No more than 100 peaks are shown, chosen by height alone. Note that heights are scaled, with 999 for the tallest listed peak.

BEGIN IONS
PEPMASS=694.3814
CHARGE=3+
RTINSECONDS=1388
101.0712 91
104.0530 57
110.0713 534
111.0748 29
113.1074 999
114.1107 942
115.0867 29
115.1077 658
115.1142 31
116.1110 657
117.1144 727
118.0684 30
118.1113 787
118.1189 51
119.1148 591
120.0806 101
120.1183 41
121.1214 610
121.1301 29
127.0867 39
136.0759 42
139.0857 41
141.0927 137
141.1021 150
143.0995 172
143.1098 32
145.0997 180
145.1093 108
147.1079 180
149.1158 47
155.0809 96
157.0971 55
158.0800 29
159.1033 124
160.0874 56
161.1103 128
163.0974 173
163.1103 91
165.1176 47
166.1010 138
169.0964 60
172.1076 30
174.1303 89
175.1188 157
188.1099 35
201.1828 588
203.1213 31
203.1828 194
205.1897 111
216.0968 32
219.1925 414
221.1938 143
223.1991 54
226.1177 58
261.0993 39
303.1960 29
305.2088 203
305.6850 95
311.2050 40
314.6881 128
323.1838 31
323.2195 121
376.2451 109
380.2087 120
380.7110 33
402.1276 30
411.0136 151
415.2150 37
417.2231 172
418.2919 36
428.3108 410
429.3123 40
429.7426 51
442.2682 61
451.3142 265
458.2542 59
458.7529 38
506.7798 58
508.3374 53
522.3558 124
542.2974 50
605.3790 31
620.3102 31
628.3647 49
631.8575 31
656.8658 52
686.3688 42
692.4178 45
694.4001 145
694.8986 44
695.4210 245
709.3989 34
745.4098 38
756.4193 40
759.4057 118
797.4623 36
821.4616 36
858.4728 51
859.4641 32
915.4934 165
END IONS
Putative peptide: (itraq8)-HSVMVGPALESM(ox)AK(itraq8)
Match probability: 99%
Other contenders: nothing close
Mods: an iTRAQ 8-plex tag on the N-terminus, oxidation on M12 and an iTRAQ 8-plex tag on K14; Molecular formula: C76[13C]14H153N23[15N]2O26S2; Monoisotopic mass: 2080.1270 Da; Share of listed intensity explained: 57%; Backbone bonds with an ion: 10 of 13; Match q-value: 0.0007; Observed mass: 2080.122 Da
Interpreted peaks:
- y1+, 451.3142
- y2+, 522.3558
- y4+, 756.4193
- b1+, 442.2682
- b3+, 628.3647
- b3++, 314.6881
- b4+, 759.4057
- b4++, 380.2087
- b5+, 858.4728
- b5++, 429.7426
- b6+, 915.4934
- b6++, 458.2542
- b7++, 506.7798
- b8++, 542.2974
- y4-CH4SO+, 692.4178
- y5-CH4SO+, 821.4616
- b3-H2O++, 305.6850
- int. GPA, 226.1177
- M immonium, 104.0530
- H immonium, 110.0713
- whole tag, 305.2088
- reporter, 113.1074
- reporter, 114.1107
- reporter, 115.1077
- reporter, 115.1142
- reporter, 116.1110
- reporter, 117.1144
- reporter, 118.1113
- reporter, 118.1189
- reporter, 119.1148
- reporter, 120.1183
- reporter, 121.1214
- H immonium M+1, 111.0748
- b4++ M+1, 380.7110
- b6++ M+1, 458.7529

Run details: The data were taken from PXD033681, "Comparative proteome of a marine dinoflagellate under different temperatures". In terms of species, the sample is from Prorocentrum donghaiense. Recorded for this sample: material: cells; medium: K medium in filtered seawater (30 psu); itraq mix: 19, 22, 25 and 28 °C, two biological replicates each. The digesting enzyme was trypsin. For these measurements the instrument was Q Exactive and fragmentation was done by HCD.